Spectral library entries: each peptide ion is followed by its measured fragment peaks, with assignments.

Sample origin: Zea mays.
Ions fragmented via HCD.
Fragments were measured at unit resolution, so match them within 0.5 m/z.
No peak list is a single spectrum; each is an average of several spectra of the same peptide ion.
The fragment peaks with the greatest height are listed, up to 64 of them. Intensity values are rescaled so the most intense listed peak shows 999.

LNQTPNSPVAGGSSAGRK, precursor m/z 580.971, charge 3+
129.3 160
130.2 62
147.1 140 y1
169.2 79
183.2 111
184.2 73
185.2 97
211.2 90 b2-NH3
212.2 199
213.2 85
228.2 190 b2
230.2 72
243.1 87
246.2 174
247.2 64
299.2 199
339.2 60 b3-NH3
356.2 78 b3
360.4 115 y3
395.5 127
396.3 58
423.3 71
429.1 56
457.4 60 b4
494.0 205 y11²⁺
495.2 65
499.6 58
518.4 98 y5
528.5 129 y12-H2O²⁺
531.7 66
537.5 161 y12²⁺
548.8 153
549.5 192
591.4 87
594.6 78 y13²⁺
605.5 75 y6
634.1 154 y14-H2O²⁺
643.1 999 y14²⁺
644.1 141
653.7 87
662.4 188 y7
663.4 64 y7 M+1
684.7 71 y15-H2O²⁺
693.7 319 y15²⁺
719.5 468 y8
720.4 180 y8 M+1
721.4 56
737.5 71 b7-H2O
748.8 135
749.6 67
757.7 61 y16²⁺
790.5 508 y9
791.5 153 y9 M+1
850.6 84
851.6 212
852.5 96
889.6 96 y10
915.5 211
916.6 126
986.7 405 y11
987.7 171 y11 M+1
1073.7 142 y12
1074.6 66 y12 M+1
1284.7 66 y14
Assignment confidence: 0.99

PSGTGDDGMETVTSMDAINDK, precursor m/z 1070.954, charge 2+
129.1 391 y1-H2O
130.1 249
136.1 222
147.0 392 y1
157.2 186 a2
175.0 271
185.2 307 b2
226.1 186
244.1 262 y2-H2O
245.0 188
262.1 539 y2
267.1 199
272.0 242
329.2 224
331.1 210
343.2 247 b4
357.1 223
358.1 354
359.1 501 y3-NH3
376.1 999 y3
400.2 240 b5
419.1 186
489.3 340 y4
497.2 216 b6-H2O
506.1 227
515.1 545 b6
560.2 750 y5
605.2 201
612.1 195 b7-H2O
630.2 679 b7
632.7 208
651.3 200
658.1 206
675.3 521 y6
688.3 234
742.3 245
746.6 209
789.2 206
791.7 235
800.2 212 b9-H2O
806.3 249 y7
818.3 283 b9
824.3 344
833.5 226
850.2 196
850.8 296
893.4 555 y8
911.9 191
929.4 233 b10-H2O
930.6 326
947.2 218 b10
994.4 857 y9
1030.3 306 b11-H2O
1047.9 193
1052.8 256
1062.1 472 precursor-H2O²⁺
1063.2 188
1093.4 403 y10
1129.4 217 b12-H2O
1194.4 397 y11
1195.6 204 y11 M+1
1323.5 452 y12
1511.7 346 y14
1512.7 338 y14 M+1
Assignment confidence: 0.99

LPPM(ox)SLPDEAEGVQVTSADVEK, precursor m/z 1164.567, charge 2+
129.4 144
147.3 130 y1
183.2 225 a2
204.2 123
211.2 181 b2
258.3 113 y2-H2O
375.3 136 y3
427.2 113 a4
486.3 120
490.5 164 y4
496.1 118
524.3 147 b5-H2O
542.3 272 b5
563.4 108
591.5 199
609.5 121
619.7 116
627.5 208 a6
637.5 213 b6-H2O
648.4 135 y6
655.5 332 b6
656.4 150 b6 M+1
693.6 157
716.1 154
733.7 114
739.5 112
749.5 211 y7
825.3 115
846.1 115
857.3 150
878.9 106
925.4 135
953.3 105
959.5 111 y9-NH3
976.7 139 y9
980.7 149
987.7 108
1050.6 160
1059.3 145
1076.0 314 y10
1076.6 245
1081.9 125
1099.4 115
1108.0 434 y21²⁺
1108.7 426
1109.6 112
1121.6 304
1132.6 449 y11
1133.6 119 y11 M+1
1147.7 109
1155.6 129 precursor-H2O²⁺
1175.4 130
1261.6 113 y12
1278.2 107
1283.6 126
1284.7 147
1325.8 166
1332.8 214 y13
1352.7 119 b13
1398.8 112
1424.9 129
1461.8 121 y14
1673.8 999 y16
1674.9 167 y16 M+1
Assignment confidence: 0.99

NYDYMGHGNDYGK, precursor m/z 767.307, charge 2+
129.1 262 y1-H2O
130.1 176
133.1 142
136.1 999 Y immonium
146.1 110
147.2 194 y1
175.2 166
178.1 97
199.1 113
204.1 230 y2
207.1 167
233.1 141
235.1 173
250.2 389 a2
251.2 113
261.1 141 b2-NH3
262.1 119
278.1 296 b2
279.2 148
289.2 152
290.2 101
367.2 260 y3
376.2 109 b3-NH3
392.3 97
393.2 335 b3
394.3 111 b3 M+1
424.3 106 y8²⁺
482.4 107 y4
489.3 97
497.5 215
537.4 123
586.4 119
588.2 98
629.0 103 y11²⁺
635.4 110 y6-H2O
644.4 138
653.5 244 y6
696.2 153
697.2 142
704.4 162
705.4 105
731.6 107
735.2 208
736.0 249
749.4 97
750.4 120
759.2 121
775.2 367
790.4 177 y7
797.7 117
825.5 244
833.5 169
847.5 449 y8
848.5 134 y8 M+1
880.8 166
881.6 121
885.5 560
886.6 286
954.2 108
978.6 245 y9
1034.2 158
1141.4 113 y10
1256.6 199 y11
1257.6 97 y11 M+1
Assignment confidence: 0.99